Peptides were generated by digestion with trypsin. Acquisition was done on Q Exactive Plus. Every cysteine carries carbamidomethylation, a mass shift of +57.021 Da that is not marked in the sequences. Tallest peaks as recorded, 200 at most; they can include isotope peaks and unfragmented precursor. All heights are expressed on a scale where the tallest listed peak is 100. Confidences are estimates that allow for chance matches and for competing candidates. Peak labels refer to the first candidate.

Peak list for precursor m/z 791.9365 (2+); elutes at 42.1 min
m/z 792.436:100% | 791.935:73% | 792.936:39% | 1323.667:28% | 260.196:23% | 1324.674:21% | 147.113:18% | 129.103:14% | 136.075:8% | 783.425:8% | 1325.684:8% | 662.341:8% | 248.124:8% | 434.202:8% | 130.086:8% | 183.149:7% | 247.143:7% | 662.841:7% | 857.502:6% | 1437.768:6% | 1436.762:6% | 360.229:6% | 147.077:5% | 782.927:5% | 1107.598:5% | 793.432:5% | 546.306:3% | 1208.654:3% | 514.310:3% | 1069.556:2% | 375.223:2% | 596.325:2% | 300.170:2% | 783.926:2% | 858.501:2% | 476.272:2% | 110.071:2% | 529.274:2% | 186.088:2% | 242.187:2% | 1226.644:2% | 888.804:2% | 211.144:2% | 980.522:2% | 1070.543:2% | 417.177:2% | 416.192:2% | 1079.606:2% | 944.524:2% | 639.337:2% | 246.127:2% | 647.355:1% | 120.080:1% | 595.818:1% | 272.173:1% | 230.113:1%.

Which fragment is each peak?
147.11: y1 +K, 260.20: y2 +L, 375.22: y3 +D, 476.27: y4 +T, 639.34: y5 +Y, 1069.56: y9, 211.14: b2 +PI, 514.31: b4 +FR, 857.50: b7 +PFV, 944.52: b8 +S, 1107.60: b9 +Y, 1208.65: b10 +T, 1323.67: b11 +D, 662.34: b11(2+), 1436.76: b12 +L, 129.10: y1-H2O, 130.09: y1-NH3, 242.19: y2-H2O, 595.82: b10-H2O(2+), 183.15: a2, 1079.61: a9, 782.93: p-H2O(2+), 783.43: p-NH3(2+), 791.94: p(2+), 247.14: internal FV, 120.08: F immonium, 136.08: Y immonium, 662.84: b11(2+) 13C, 783.93: p-NH3(2+) 13C, 792.44: p(2+) 13C, 792.94: p(2+) 13C2, 793.43: p(2+) 13C3, 858.50: b7 13C, 1324.67: b11 13C, 1325.68: b11 13C2, 1437.77: b12 13C

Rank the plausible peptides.
- PIFRPFVSYTDLK 0.99

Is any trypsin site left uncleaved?
None.

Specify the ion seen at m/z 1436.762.
The signal at m/z 1436.762 is annotated b12: the first 12 residues (PIFRPFVSYTDL), charge 1+.

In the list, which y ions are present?
y1, y2, y3, y4, y5 and y9.